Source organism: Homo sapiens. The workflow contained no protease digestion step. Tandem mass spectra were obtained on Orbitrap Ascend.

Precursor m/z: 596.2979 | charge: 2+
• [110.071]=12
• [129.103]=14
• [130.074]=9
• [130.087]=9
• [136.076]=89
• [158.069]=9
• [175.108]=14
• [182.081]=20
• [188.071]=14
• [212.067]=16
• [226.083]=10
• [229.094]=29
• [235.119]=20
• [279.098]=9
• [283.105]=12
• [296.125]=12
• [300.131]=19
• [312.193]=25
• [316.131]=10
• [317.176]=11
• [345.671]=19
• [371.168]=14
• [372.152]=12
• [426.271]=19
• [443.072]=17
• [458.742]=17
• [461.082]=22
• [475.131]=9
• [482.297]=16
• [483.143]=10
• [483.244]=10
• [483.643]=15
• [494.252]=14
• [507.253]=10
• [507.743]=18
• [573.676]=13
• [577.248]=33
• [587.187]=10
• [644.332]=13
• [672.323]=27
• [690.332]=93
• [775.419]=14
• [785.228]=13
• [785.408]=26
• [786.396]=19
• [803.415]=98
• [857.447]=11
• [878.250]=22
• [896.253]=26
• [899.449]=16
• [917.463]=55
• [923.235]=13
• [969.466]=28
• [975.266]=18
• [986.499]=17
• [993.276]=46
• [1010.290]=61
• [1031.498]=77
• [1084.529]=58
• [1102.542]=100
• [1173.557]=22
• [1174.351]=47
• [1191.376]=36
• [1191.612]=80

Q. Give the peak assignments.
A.
235.119: b2 +HP
577.248: b5 +NNN
690.332: b6 +L
345.671: b6^2
803.415: b7 +I
917.463: b8 +N
1031.498: b9 +N
1102.542: b10 +A
371.168: y4-H2O
372.152: y4-NH3
672.323: b6-H2O
785.408: b7-H2O
786.396: b7-NH3
899.449: b8-H2O
507.253: b9-H2O^2
507.743: b9-NH3^2
1084.529: b10-H2O
775.419: a7
229.094: internal NN
300.131: internal NNA
110.071: imm. H

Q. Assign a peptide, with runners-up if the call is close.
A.
#1 HPNNNLINNAA (almost certain)